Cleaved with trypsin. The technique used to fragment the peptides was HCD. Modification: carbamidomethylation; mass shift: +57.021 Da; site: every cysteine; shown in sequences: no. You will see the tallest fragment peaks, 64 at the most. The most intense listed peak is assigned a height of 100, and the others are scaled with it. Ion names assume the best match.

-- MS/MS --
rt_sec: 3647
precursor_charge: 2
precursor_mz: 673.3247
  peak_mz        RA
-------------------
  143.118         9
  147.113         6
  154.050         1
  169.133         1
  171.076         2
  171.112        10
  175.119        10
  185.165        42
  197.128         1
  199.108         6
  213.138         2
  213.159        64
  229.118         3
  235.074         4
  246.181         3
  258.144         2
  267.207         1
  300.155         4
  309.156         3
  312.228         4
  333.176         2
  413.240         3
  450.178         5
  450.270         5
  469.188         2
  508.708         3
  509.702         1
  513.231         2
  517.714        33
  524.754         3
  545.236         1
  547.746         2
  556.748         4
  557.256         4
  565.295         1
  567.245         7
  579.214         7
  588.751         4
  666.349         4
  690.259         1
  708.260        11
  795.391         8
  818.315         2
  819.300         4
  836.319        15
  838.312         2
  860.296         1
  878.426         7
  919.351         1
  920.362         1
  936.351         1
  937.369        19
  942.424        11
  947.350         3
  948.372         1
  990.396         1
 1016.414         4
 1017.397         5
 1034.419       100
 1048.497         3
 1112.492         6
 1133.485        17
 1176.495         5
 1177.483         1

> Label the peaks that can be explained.
y1 = 175.119; y3 = 450.178; y4 = 579.214; y5 = 708.260; y6 = 836.319; y7 = 937.369; y7^2 = 469.188; y8 = 1034.419; y8^2 = 517.714; y9 = 1133.485; y9^2 = 567.245; b2 = 213.159; b3 = 312.228; y6-H2O = 818.315; y6-NH3 = 819.300; y7-H2O = 919.351; y8-H2O = 1016.414; y8-NH3 = 1017.397; y8-H2O^2 = 508.708; a2 = 185.165; int. VP-CO = 169.133; int. PT-CO = 171.112; int. VP = 197.128; int. PT = 199.108; y7-H2O M+1 = 920.362

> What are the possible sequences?
1) VIVPTQEECDR (very strong)

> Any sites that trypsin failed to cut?
The peptide contains none.

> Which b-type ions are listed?
b2 and b3.

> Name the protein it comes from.
Ribosomal RNA small subunit methyltransferase H (rsmH, P62469, Bdellovibrio bacteriovorus), residues 295 to 305.

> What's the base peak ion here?
The identity of the m/z 1034.419 peak is y8: the last 8 residues (PTQEECDR), charge 1+.